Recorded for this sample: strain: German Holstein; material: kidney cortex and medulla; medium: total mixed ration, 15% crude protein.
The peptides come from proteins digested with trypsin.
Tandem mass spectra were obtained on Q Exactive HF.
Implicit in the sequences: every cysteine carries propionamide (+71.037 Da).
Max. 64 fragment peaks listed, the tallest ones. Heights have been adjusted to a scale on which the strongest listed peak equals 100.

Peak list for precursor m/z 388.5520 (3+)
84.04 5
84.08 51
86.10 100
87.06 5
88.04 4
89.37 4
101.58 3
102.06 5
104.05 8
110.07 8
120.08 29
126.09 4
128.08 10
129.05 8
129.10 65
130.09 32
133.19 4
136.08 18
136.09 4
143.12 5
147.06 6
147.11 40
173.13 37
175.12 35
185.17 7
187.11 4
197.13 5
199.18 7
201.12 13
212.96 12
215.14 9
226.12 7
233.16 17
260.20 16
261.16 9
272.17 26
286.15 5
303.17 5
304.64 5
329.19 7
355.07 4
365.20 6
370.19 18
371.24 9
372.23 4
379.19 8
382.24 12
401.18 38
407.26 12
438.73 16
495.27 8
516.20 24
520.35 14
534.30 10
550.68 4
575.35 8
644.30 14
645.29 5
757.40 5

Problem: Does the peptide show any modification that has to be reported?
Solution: No, there is none to report.

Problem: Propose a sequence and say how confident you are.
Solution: REDDKLFLK (confidence 0.99)

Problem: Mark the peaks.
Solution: 84.04 [Imm-E-H2O], 84.08 [Imm-K-NH3], 86.10 [Imm-L/I], 88.04 [Imm-D], 102.06 [Imm-E], 120.08 [Imm-F], 129.10 [y1-H2O], 130.09 [y1-NH3], 147.11 [y1], 233.16 [internal-LF-CO], 260.20 [y2], 261.16 [internal-LF], 286.15 [b2], 370.19 [b6-H2O^2], 379.19 [b6^2], 382.24 [y6^2], 401.18 [b3], 407.26 [y3], 495.27 [y8-H2O^2], 516.20 [b4], 520.35 [y4], 644.30 [b5]

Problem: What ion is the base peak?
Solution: m/z 86.10 = Imm-L/I; the immonium ion of leucine or isoleucine.